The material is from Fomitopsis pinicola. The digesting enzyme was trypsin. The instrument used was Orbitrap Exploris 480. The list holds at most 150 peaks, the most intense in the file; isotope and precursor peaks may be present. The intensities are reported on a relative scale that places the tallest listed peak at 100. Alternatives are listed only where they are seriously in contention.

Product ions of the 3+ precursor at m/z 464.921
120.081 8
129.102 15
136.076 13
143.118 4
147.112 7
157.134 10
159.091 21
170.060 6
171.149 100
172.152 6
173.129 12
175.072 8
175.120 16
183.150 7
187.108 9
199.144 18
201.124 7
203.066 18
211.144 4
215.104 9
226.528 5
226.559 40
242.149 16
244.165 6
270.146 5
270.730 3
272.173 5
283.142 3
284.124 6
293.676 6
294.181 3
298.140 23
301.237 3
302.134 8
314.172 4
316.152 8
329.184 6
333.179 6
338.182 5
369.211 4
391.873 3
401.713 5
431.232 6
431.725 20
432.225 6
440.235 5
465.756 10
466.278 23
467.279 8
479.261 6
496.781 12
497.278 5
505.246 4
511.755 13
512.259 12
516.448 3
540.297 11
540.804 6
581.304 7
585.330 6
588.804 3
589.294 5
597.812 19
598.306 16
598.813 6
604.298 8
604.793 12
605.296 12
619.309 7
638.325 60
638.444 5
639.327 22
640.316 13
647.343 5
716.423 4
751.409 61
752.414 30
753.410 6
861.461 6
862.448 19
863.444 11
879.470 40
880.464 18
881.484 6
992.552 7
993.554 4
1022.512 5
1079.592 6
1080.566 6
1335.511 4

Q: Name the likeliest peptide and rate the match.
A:
  VVDSLQLGDKYR [99%]

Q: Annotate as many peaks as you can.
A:
ion	m/z
imm(Y)	136.076
a2+	171.149
a2+ isotope	172.152
internal SL-CO	173.129
internal DS-CO	175.072
y1+	175.120
internal VD-CO	187.108
b2+	199.144
internal SL	201.124
internal DS	203.066
internal VD	215.104
internal LQ	242.149
internal VDS-H2O	284.124
internal DSL-H2O	298.140
internal VDS	302.134
b3+	314.172
internal DSL	316.152
internal SLQ	329.184
y2+	338.182
y7-H2O++	431.232
y7-NH3++	431.725
y7-NH3++ isotope	432.225
y7++	440.235
y8++	496.781
y8++ isotope	497.278
y9++	540.297
y4+	581.304
y10-H2O++	588.804
y10-NH3++	589.294
y10++	597.812
y5+	638.325
y5+ isotope	639.327
y11++	647.343
y6+	751.409
y6+ isotope	752.414
y7-H2O+	861.461
y7-NH3+	862.448
y7-NH3+ isotope	863.444
y7+	879.470
y8+	992.552
y8+ isotope	993.554
y9+	1079.592

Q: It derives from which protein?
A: 1-Cys peroxiredoxin (DAEQUDRAFT_720771, A0A165U965, Daedalea quercina), residues 167 to 178 (shared; other genes: 1).